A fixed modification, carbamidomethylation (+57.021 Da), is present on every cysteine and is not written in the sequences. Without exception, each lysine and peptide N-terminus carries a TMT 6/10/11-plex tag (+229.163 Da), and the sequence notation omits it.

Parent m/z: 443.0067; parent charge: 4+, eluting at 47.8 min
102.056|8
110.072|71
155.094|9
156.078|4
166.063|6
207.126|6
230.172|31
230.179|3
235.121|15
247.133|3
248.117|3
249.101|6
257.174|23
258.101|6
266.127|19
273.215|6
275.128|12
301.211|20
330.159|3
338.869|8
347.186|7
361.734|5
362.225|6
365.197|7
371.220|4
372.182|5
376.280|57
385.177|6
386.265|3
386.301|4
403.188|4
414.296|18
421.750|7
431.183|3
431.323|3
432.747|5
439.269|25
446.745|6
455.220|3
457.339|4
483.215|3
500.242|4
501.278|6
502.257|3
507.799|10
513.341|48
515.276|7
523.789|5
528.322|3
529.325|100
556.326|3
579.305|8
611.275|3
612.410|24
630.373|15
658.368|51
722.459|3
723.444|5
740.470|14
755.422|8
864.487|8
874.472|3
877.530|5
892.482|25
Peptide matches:
  ALDEPHHQVHK (confident)
Elemental formula: C73[13C]8H127N21[15N]2O21
Error: +10.8 ppm
Explained intensity: 87%
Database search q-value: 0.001
Organism: Desulfitobacterium hafniense
Assignments:
ion	m/z
b3	529.325
immonium H	110.072
y1	376.280
b4	658.368
y2	513.341
tag ion	230.172
y5++	439.269
b6	892.482
y3	612.410
y2++	257.174
b1	301.211
internal HQ	266.127
b2	414.296
internal PH	235.121
a4	630.373
y4	740.470
internal HH	275.128
y6++	507.799
immonium E	102.056
a6	864.487
y6+++	338.869
b5	755.422
b8++	579.305
b7++	515.276
internal HQV	365.197
b6++	446.745
a1	273.215
internal PH-CO	207.126
y4-NH3++	362.225
y4-NH3	723.444
y5	877.530
internal PHH	372.182
internal PHHQ	500.242
a2	386.301
y7+++	371.220
internal HHQ	403.188
internal HHQV	502.257
y7++	556.326
internal HH-CO	247.133
b6-H2O	874.472
y4-H2O	722.459
internal LDEP	455.220

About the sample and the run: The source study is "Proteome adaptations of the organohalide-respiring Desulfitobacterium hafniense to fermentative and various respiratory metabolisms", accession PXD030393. Organism(s): Desulfitobacterium hafniense DCB-2. Sample conditions: strain: DCB-2; material: cells; extract: OFF-Gel peptide fraction; fraction: 08. Protease: trypsin. Acquisition: HCD on Orbitrap Fusion Lumos.